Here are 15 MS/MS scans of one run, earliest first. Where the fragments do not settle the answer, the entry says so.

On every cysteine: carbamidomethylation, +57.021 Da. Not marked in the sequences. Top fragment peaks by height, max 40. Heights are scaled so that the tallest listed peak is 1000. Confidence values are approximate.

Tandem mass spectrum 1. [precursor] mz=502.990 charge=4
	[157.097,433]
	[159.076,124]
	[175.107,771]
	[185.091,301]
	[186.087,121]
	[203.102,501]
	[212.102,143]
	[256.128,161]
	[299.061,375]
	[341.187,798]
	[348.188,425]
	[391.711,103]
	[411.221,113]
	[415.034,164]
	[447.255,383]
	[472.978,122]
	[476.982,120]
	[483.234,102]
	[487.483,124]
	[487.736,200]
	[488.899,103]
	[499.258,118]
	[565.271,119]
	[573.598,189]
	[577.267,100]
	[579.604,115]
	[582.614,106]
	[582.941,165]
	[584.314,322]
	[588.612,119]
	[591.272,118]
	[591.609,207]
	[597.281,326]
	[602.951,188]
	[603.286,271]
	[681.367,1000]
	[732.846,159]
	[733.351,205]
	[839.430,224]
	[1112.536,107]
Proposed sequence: TTANR(cit)NHTDSAGTPHVSGGK
How sure: medium
Lower-ranked matches: TTAN(deam)RNHTDSAGTPHVSGGK [very low]; TTANRN(deam)HTDSAGTPHVSGGK [very low]
Too few site-determining ions to place the modification firmly.
Protein match: Sickle tail protein homolog (KIAA1217, Q5T5P2)
Peak labels for the first candidate:
	[157.097,433] "n/a"
	[159.076,124] "int SA"
	[175.107,771] "a2"
	[185.091,301] "b2-H2O"
	[186.087,121] "int AN"
	[203.102,501] "b2"
	[212.102,143] "n/a"
	[256.128,161] "b3-H2O"
	[299.061,375] "n/a"
	[341.187,798] "y7++"
	[348.188,425] "y4"
	[391.711,103] "y8++"
	[411.221,113] "y9-H2O++"
	[415.034,164] "n/a"
	[447.255,383] "y5"
	[472.978,122] "n/a"
	[476.982,120] "n/a"
	[483.234,102] "n/a"
	[487.483,124] "n/a"
	[487.736,200] "n/a"
	[488.899,103] "y15+++"
	[499.258,118] "y11++"
	[565.271,119] "n/a"
	[573.598,189] "n/a"
	[577.267,100] "n/a"
	[579.604,115] "n/a"
	[582.614,106] "n/a"
	[582.941,165] "n/a"
	[584.314,322] "y6"
	[588.612,119] "n/a"
	[591.272,118] "n/a"
	[591.609,207] "n/a"
	[597.281,326] "n/a"
	[602.951,188] "y18+++"
	[603.286,271] "y18+++ M+1"
	[681.367,1000] "y7"
	[732.846,159] "y15++"
	[733.351,205] "y15++ M+1"
	[839.430,224] "y9"
	[1112.536,107] "y12"

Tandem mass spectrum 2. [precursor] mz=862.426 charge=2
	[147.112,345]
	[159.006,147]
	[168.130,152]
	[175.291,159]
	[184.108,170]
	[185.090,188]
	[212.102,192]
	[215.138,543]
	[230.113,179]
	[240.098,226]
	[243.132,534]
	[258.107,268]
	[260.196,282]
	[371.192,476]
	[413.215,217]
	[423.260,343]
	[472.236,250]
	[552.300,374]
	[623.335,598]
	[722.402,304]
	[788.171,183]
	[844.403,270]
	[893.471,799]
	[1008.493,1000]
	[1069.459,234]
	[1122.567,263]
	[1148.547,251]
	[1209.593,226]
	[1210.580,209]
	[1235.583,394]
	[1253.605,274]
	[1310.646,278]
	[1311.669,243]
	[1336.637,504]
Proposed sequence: IEQTSRDGN(deam)VAEYLK
How sure: fairly high
Monoisotopic mass: 1722.8424 Da
Protein match: Transmembrane and coiled-coil domain protein 3 (TMCC3, Q9ULS5)
Residues the ladder does not order: I1-E2, S5-N9
Peak labels:
	[147.112,345] "y1"
	[159.006,147] "n/a"
	[168.130,152] "n/a"
	[175.291,159] "n/a"
	[184.108,170] "n/a"
	[185.090,188] "n/a"
	[212.102,192] "int QT-H2O"
	[215.138,543] "a2"
	[230.113,179] "int QT"
	[240.098,226] "int EQ-H2O"
	[243.132,534] "b2"
	[258.107,268] "int EQ"
	[260.196,282] "y2"
	[371.192,476] "b3"
	[413.215,217] "n/a"
	[423.260,343] "y3"
	[472.236,250] "b4"
	[552.300,374] "y4"
	[623.335,598] "y5"
	[722.402,304] "y6"
	[788.171,183] "n/a"
	[844.403,270] "n/a"
	[893.471,799] "n/a"
	[1008.493,1000] "n/a"
	[1069.459,234] "n/a"
	[1122.567,263] "n/a"
	[1148.547,251] "y10-NH3"
	[1209.593,226] "n/a"
	[1210.580,209] "n/a"
	[1235.583,394] "y11-NH3"
	[1253.605,274] "n/a"
	[1310.646,278] "n/a"
	[1311.669,243] "n/a"
	[1336.637,504] "y12-NH3"

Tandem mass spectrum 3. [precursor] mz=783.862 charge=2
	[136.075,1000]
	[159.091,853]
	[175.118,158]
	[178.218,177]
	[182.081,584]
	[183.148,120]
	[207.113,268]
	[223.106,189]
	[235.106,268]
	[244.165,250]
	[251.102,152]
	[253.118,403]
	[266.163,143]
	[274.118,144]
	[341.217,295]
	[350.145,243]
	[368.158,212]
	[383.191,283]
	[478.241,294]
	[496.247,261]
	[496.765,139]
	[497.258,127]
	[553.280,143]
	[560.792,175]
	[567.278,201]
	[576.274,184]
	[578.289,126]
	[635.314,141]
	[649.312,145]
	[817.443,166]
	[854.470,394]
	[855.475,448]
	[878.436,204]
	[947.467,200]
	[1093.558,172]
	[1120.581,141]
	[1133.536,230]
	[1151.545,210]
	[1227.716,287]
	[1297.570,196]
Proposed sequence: ETHKPLGDWSYAY
How sure: high
Monoisotopic mass: 1565.7151 Da
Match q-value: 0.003
Protein match: Delta-1-pyrroline-5-carboxylate dehydrogenase, mitochondrial (ALDH4A1, P30038)
Residues the ladder does not order: E1-H3, P5-D8, W9-S10
Peak labels:
	[136.075,1000] "imm. Y"
	[159.091,853] "imm. W"
	[175.118,158] "n/a"
	[178.218,177] "n/a"
	[182.081,584] "y1"
	[183.148,120] "n/a"
	[207.113,268] "n/a"
	[223.106,189] "int SY-CO"
	[235.106,268] "y2-H2O"
	[244.165,250] "n/a"
	[251.102,152] "int SY"
	[253.118,403] "y2"
	[266.163,143] "n/a"
	[274.118,144] "int WS"
	[341.217,295] "n/a"
	[350.145,243] "b3-H2O"
	[368.158,212] "b3"
	[383.191,283] "int PLGD"
	[478.241,294] "b4-H2O"
	[496.247,261] "b4"
	[496.765,139] "n/a"
	[497.258,127] "n/a"
	[553.280,143] "n/a"
	[560.792,175] "n/a"
	[567.278,201] "b10-H2O++"
	[576.274,184] "b10++"
	[578.289,126] "n/a"
	[635.314,141] "n/a"
	[649.312,145] "n/a"
	[817.443,166] "n/a"
	[854.470,394] "n/a"
	[855.475,448] "n/a"
	[878.436,204] "b8"
	[947.467,200] "n/a"
	[1093.558,172] "n/a"
	[1120.581,141] "n/a"
	[1133.536,230] "b10-H2O"
	[1151.545,210] "b10"
	[1227.716,287] "n/a"
	[1297.570,196] "b11-NH3"

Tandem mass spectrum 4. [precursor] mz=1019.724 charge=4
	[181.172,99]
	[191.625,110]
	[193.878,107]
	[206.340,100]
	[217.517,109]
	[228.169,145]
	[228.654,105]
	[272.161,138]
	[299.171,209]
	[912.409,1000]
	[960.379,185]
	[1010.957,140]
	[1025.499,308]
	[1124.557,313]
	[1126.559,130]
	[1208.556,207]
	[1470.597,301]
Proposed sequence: SALRAGN(deam)DSAMADGEGYRNPTEVQMSQLVLPCHTNQR as its M+1 isotope
How sure: very low
Lower-ranked matches: SALRAGNDSAMADGEGYRN(deam)PTEVQMSQLVLPCHTNQR as its M+1 isotope [very low]; SALRAGNDSAMADGEGYRNPTEVQ(deam)MSQLVLPCHTNQR as its M+1 isotope [very low]; SALRAGNDSAMADGEGYRNPTEVQMSQ(deam)LVLPCHTNQR as its M+1 isotope [very low]
Peak labels for the first candidate:
	[181.172,99] "n/a"
	[191.625,110] "n/a"
	[193.878,107] "n/a"
	[206.340,100] "n/a"
	[217.517,109] "n/a"
	[228.169,145] "n/a"
	[228.654,105] "n/a"
	[272.161,138] "b3"
	[299.171,209] "n/a"
	[912.409,1000] "y7"
	[960.379,185] "n/a"
	[1010.957,140] "n/a"
	[1025.499,308] "y8"
	[1124.557,313] "y9"
	[1126.559,130] "y19++"
	[1208.556,207] "n/a"
	[1470.597,301] "n/a"

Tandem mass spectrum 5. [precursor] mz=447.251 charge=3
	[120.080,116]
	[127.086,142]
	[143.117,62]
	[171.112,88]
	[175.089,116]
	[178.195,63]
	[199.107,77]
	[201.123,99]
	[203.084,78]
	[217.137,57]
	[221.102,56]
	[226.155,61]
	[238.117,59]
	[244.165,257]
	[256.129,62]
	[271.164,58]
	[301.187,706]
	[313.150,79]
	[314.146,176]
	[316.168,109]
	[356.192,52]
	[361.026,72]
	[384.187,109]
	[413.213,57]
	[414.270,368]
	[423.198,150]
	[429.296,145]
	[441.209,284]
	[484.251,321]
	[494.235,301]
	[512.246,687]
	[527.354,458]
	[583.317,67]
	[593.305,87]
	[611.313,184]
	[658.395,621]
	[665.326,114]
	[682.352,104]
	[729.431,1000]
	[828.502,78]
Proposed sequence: PTGGAGAVAMLIGPK
How sure: high
Monoisotopic mass: 1338.7330 Da
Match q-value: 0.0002
Protein match: Hydroxymethylglutaryl-CoA synthase, mitochondrial (HMGCS2, P54868)
Residues the ladder does not order: P1-T2, P14-K15
Peak labels:
	[120.080,116] "n/a"
	[127.086,142] "n/a"
	[143.117,62] "n/a"
	[171.112,88] "a2"
	[175.089,116] "int AM-CO"
	[178.195,63] "n/a"
	[199.107,77] "b2"
	[201.123,99] "n/a"
	[203.084,78] "int AM"
	[217.137,57] "n/a"
	[221.102,56] "n/a"
	[226.155,61] "y2-H2O"
	[238.117,59] "b3-H2O"
	[244.165,257] "y2"
	[256.129,62] "b3"
	[271.164,58] "n/a"
	[301.187,706] "y3"
	[313.150,79] "b4"
	[314.146,176] "n/a"
	[316.168,109] "int AML"
	[356.192,52] "a5"
	[361.026,72] "n/a"
	[384.187,109] "b5"
	[413.213,57] "a6"
	[414.270,368] "y4"
	[423.198,150] "b6-H2O"
	[429.296,145] "n/a"
	[441.209,284] "b6"
	[484.251,321] "a7"
	[494.235,301] "b7-H2O"
	[512.246,687] "b7"
	[527.354,458] "y5"
	[583.317,67] "a8"
	[593.305,87] "b8-H2O"
	[611.313,184] "b8"
	[658.395,621] "y6"
	[665.326,114] "n/a"
	[682.352,104] "b9"
	[729.431,1000] "y7"
	[828.502,78] "y8"

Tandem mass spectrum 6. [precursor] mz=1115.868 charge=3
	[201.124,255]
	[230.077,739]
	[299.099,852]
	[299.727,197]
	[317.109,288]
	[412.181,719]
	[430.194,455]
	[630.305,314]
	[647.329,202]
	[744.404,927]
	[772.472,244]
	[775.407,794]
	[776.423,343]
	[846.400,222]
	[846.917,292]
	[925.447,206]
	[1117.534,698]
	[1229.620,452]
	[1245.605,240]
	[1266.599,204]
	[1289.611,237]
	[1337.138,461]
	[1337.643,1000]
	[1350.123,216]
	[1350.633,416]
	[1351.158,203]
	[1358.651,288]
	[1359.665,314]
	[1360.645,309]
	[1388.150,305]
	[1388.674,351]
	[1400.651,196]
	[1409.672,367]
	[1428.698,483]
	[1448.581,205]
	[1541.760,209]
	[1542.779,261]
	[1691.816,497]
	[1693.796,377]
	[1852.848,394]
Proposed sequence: NDSLVTPSPQQAR(cit)VCPPHMLPEDGANLSSAR
How sure: medium
Lower-ranked matches: NDSLVTPSPQ(deam)QARVCPPHMLPEDGANLSSAR [very low]; NDSLVTPSPQQ(deam)ARVCPPHMLPEDGANLSSAR [very low]
Too few site-determining ions to place the modification firmly.
Protein match: Isoform 2 of Mitochondrial fission factor (MFF, Q9GZY8-2)
Peak labels for the first candidate:
	[201.124,255] "int SL"
	[230.077,739] "b2"
	[299.099,852] "b3-H2O"
	[299.727,197] "n/a"
	[317.109,288] "b3"
	[412.181,719] "b4-H2O"
	[430.194,455] "b4"
	[630.305,314] "b6"
	[647.329,202] "n/a"
	[744.404,927] "n/a"
	[772.472,244] "n/a"
	[775.407,794] "y8"
	[776.423,343] "n/a"
	[846.400,222] "y16++"
	[846.917,292] "n/a"
	[925.447,206] "n/a"
	[1117.534,698] "n/a"
	[1229.620,452] "y12"
	[1245.605,240] "n/a"
	[1266.599,204] "y23++"
	[1289.611,237] "n/a"
	[1337.138,461] "n/a"
	[1337.643,1000] "n/a"
	[1350.123,216] "b25++"
	[1350.633,416] "b25++ M+1"
	[1351.158,203] "n/a"
	[1358.651,288] "y25++"
	[1359.665,314] "n/a"
	[1360.645,309] "y13"
	[1388.150,305] "n/a"
	[1388.674,351] "n/a"
	[1400.651,196] "y26-NH3++"
	[1409.672,367] "n/a"
	[1428.698,483] "n/a"
	[1448.581,205] "n/a"
	[1541.760,209] "n/a"
	[1542.779,261] "n/a"
	[1691.816,497] "y16"
	[1693.796,377] "n/a"
	[1852.848,394] "n/a"

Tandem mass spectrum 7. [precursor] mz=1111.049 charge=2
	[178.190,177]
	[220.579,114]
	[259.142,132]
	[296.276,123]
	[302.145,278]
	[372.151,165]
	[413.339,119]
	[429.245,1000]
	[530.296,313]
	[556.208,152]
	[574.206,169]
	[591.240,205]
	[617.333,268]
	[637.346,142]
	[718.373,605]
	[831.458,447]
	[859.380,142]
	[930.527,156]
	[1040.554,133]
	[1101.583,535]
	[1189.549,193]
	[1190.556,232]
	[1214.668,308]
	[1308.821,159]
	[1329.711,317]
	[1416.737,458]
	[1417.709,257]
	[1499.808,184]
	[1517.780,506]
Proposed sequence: SGRSSDITSDLGNVLTSTPNAK as its M+1 isotope
How sure: fairly high
Monoisotopic mass: 2219.1030 Da
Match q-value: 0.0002
Residues the ladder does not order: S1-I7, G12-N13, P19-K22
Peak labels:
	[178.190,177] "n/a"
	[220.579,114] "n/a"
	[259.142,132] "n/a"
	[296.276,123] "n/a"
	[302.145,278] "n/a"
	[372.151,165] "n/a"
	[413.339,119] "n/a"
	[429.245,1000] "y4"
	[530.296,313] "y5"
	[556.208,152] "n/a"
	[574.206,169] "n/a"
	[591.240,205] "n/a"
	[617.333,268] "y6"
	[637.346,142] "n/a"
	[718.373,605] "y7"
	[831.458,447] "y8"
	[859.380,142] "n/a"
	[930.527,156] "y9"
	[1040.554,133] "n/a"
	[1101.583,535] "y11"
	[1189.549,193] "n/a"
	[1190.556,232] "n/a"
	[1214.668,308] "y12"
	[1308.821,159] "n/a"
	[1329.711,317] "y13"
	[1416.737,458] "y14"
	[1417.709,257] "n/a"
	[1499.808,184] "n/a"
	[1517.780,506] "y15"

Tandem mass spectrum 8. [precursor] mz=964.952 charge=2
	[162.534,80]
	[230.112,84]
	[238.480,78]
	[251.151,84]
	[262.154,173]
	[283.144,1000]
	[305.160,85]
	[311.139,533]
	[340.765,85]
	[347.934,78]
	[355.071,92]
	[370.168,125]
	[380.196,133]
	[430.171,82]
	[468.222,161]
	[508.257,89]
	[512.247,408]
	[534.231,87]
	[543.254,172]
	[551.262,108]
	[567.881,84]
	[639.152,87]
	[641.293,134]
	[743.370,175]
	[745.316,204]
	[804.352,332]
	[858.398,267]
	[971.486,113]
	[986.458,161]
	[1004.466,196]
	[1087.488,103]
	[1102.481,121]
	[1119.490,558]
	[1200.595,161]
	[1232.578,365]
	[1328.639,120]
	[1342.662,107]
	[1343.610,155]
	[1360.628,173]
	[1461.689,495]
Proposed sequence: YFRTQ(deam)IDSLYEHIQD
How sure: fairly high
Monoisotopic mass: 1927.8952 Da
Protein match: Long-chain-fatty-acid--CoA ligase 5 (ACSL5, Q9ULC5)
Residues the ladder does not order: Y1-F2, R3-Q5, S8-L9, H12-D15
Peak labels:
	[162.534,80] "n/a"
	[230.112,84] "n/a"
	[238.480,78] "n/a"
	[251.151,84] "int HI"
	[262.154,173] "n/a"
	[283.144,1000] "a2"
	[305.160,85] "n/a"
	[311.139,533] "b2"
	[340.765,85] "n/a"
	[347.934,78] "n/a"
	[355.071,92] "n/a"
	[370.168,125] "n/a"
	[380.196,133] "int EHI"
	[430.171,82] "int YEH"
	[468.222,161] "n/a"
	[508.257,89] "n/a"
	[512.247,408] "y4"
	[534.231,87] "n/a"
	[543.254,172] "int LYEH"
	[551.262,108] "b4-NH3"
	[567.881,84] "n/a"
	[639.152,87] "n/a"
	[641.293,134] "y5"
	[743.370,175] "n/a"
	[745.316,204] "n/a"
	[804.352,332] "y6"
	[858.398,267] "n/a"
	[971.486,113] "n/a"
	[986.458,161] "y8-H2O"
	[1004.466,196] "y8"
	[1087.488,103] "n/a"
	[1102.481,121] "y9-NH3"
	[1119.490,558] "y9"
	[1200.595,161] "n/a"
	[1232.578,365] "y10"
	[1328.639,120] "n/a"
	[1342.662,107] "n/a"
	[1343.610,155] "y11-H2O"
	[1360.628,173] "n/a"
	[1461.689,495] "n/a"

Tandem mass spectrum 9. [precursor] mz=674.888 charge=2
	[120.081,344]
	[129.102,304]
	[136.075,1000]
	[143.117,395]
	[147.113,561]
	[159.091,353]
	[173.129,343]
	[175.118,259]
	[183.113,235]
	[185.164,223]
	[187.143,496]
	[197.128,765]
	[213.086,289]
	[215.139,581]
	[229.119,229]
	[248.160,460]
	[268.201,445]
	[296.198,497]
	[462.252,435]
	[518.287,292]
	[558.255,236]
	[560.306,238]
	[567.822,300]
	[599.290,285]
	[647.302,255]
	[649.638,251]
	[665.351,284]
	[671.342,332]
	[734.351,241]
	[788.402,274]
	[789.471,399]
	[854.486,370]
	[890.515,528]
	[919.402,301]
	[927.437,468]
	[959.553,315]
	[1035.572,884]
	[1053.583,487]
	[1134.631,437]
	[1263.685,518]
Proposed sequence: unassigned

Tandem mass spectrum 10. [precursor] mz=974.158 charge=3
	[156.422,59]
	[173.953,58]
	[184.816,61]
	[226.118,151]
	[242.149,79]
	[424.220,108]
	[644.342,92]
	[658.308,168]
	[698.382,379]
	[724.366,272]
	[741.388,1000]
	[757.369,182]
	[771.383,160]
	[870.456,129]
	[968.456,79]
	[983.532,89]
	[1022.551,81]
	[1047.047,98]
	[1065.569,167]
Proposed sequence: VINATEELIAGSTGPWESPQVPPDR(cit)QK
How sure: low
Peak labels:
	[156.422,59] "n/a"
	[173.953,58] "n/a"
	[184.816,61] "n/a"
	[226.118,151] "int PQ"
	[242.149,79] "int IAG"
	[424.220,108] "n/a"
	[644.342,92] "y5"
	[658.308,168] "n/a"
	[698.382,379] "n/a"
	[724.366,272] "y6-NH3"
	[741.388,1000] "y6"
	[757.369,182] "b7"
	[771.383,160] "n/a"
	[870.456,129] "b8"
	[968.456,79] "n/a"
	[983.532,89] "b9"
	[1022.551,81] "n/a"
	[1047.047,98] "n/a"
	[1065.569,167] "y9"

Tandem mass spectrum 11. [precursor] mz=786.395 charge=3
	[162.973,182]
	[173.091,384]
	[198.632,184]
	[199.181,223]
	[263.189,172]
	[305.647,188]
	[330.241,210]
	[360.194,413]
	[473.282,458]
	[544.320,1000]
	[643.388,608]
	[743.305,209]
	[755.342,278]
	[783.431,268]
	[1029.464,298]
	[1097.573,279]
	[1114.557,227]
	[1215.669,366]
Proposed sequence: TAVDGPDLEMLTGQ(deam)ERVALANR
How sure: medium
Peak labels:
	[162.973,182] "n/a"
	[173.091,384] "b2"
	[198.632,184] "n/a"
	[199.181,223] "n/a"
	[263.189,172] "n/a"
	[305.647,188] "n/a"
	[330.241,210] "n/a"
	[360.194,413] "y3"
	[473.282,458] "y4"
	[544.320,1000] "y5"
	[643.388,608] "y6"
	[743.305,209] "n/a"
	[755.342,278] "n/a"
	[783.431,268] "n/a"
	[1029.464,298] "b10"
	[1097.573,279] "y10-NH3"
	[1114.557,227] "n/a"
	[1215.669,366] "n/a"

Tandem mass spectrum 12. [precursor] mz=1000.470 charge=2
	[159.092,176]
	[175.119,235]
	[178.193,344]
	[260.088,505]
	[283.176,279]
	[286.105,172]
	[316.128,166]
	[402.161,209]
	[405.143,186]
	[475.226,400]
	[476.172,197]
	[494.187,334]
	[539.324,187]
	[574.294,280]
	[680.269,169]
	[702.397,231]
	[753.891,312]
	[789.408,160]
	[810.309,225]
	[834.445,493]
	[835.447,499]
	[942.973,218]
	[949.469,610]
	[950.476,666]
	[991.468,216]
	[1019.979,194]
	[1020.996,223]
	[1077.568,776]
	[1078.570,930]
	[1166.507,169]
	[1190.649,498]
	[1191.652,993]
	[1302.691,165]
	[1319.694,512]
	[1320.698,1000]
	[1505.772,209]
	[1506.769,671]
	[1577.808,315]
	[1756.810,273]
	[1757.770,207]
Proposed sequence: no peptide assigned

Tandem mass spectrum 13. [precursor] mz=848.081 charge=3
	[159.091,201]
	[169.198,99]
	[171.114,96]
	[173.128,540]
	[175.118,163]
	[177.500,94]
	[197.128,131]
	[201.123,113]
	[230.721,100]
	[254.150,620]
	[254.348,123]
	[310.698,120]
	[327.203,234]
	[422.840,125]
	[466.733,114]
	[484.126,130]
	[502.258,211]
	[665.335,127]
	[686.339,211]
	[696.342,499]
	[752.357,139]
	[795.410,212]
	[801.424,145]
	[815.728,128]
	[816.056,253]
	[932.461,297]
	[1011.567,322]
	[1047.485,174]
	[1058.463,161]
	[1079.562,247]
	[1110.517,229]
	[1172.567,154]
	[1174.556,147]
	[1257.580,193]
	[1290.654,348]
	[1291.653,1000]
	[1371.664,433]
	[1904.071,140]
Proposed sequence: PPPMIQYACLPNLDHVGHPTER
How sure: fairly high
Monoisotopic mass: 2541.2257 Da
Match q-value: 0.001
Protein match: NADH-cytochrome b5 reductase 3 (CYB5R3, P00387)
Residues the ladder does not order: P3-C9, P11-L13, G17-H18, P19-E21
Peak labels:
	[159.091,201] "n/a"
	[169.198,99] "n/a"
	[171.114,96] "n/a"
	[173.128,540] "n/a"
	[175.118,163] "y1"
	[177.500,94] "n/a"
	[197.128,131] "n/a"
	[201.123,113] "n/a"
	[230.721,100] "n/a"
	[254.150,620] "n/a"
	[254.348,123] "n/a"
	[310.698,120] "n/a"
	[327.203,234] "n/a"
	[422.840,125] "n/a"
	[466.733,114] "y8++"
	[484.126,130] "n/a"
	[502.258,211] "y4"
	[665.335,127] "n/a"
	[686.339,211] "y12++"
	[696.342,499] "y6"
	[752.357,139] "n/a"
	[795.410,212] "y7"
	[801.424,145] "n/a"
	[815.728,128] "y21+++"
	[816.056,253] "y21+++ M+1"
	[932.461,297] "y8"
	[1011.567,322] "n/a"
	[1047.485,174] "y9"
	[1058.463,161] "b9"
	[1079.562,247] "n/a"
	[1110.517,229] "n/a"
	[1172.567,154] "n/a"
	[1174.556,147] "y20++"
	[1257.580,193] "y11-NH3"
	[1290.654,348] "n/a"
	[1291.653,1000] "n/a"
	[1371.664,433] "y12"
	[1904.071,140] "n/a"

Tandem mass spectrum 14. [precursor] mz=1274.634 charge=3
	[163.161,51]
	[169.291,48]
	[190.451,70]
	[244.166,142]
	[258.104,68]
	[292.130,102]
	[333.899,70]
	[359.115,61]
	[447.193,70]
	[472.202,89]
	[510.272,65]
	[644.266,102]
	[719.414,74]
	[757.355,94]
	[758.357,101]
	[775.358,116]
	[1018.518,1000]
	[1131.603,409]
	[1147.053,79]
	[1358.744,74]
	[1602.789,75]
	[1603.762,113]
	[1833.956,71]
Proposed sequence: LLERVFVHGDDLSGFYQ(deam)EIDENILPSDFGGTLPK
How sure: very low
Lower-ranked matches: LLERVFVHGDDLSGFYQEIDEN(deam)ILPSDFGGTLPK [very low]; LLERVFVHGDDLSGFYQEIDENILPSDFGGTLPK as its M+1 isotope [very low]
The 1 Da shift has two readings: isotope or deamidation.
Peak labels for the first candidate:
	[163.161,51] "n/a"
	[169.291,48] "n/a"
	[190.451,70] "n/a"
	[244.166,142] "y2"
	[258.104,68] "n/a"
	[292.130,102] "int SGF"
	[333.899,70] "n/a"
	[359.115,61] "n/a"
	[447.193,70] "n/a"
	[472.202,89] "int IDEN"
	[510.272,65] "n/a"
	[644.266,102] "n/a"
	[719.414,74] "y7"
	[757.355,94] "n/a"
	[758.357,101] "n/a"
	[775.358,116] "n/a"
	[1018.518,1000] "y10"
	[1131.603,409] "y11"
	[1147.053,79] "n/a"
	[1358.744,74] "y13"
	[1602.789,75] "y15"
	[1603.762,113] "n/a"
	[1833.956,71] "n/a"

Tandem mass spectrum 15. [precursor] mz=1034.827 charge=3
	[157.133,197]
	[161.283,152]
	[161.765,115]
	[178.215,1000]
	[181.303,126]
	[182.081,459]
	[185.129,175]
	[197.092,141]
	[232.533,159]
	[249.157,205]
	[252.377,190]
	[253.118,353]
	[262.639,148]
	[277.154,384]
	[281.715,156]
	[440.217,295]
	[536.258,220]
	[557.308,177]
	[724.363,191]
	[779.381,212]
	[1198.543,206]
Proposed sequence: LYYLNGIECAASAMEMSAIAAHNAALLAY
How sure: low
Peak labels:
	[157.133,197] "n/a"
	[161.283,152] "n/a"
	[161.765,115] "n/a"
	[178.215,1000] "n/a"
	[181.303,126] "n/a"
	[182.081,459] "y1"
	[185.129,175] "n/a"
	[197.092,141] "n/a"
	[232.533,159] "n/a"
	[249.157,205] "a2"
	[252.377,190] "n/a"
	[253.118,353] "y2"
	[262.639,148] "n/a"
	[277.154,384] "b2"
	[281.715,156] "n/a"
	[440.217,295] "b3"
	[536.258,220] "n/a"
	[557.308,177] "n/a"
	[724.363,191] "b6"
	[779.381,212] "n/a"
	[1198.543,206] "n/a"

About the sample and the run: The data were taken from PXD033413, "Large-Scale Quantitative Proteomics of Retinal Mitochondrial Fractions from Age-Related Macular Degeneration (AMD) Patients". Organism(s): Homo sapiens. Digestion of the proteins employed trypsin. Which instrument? Orbitrap Fusion Lumos.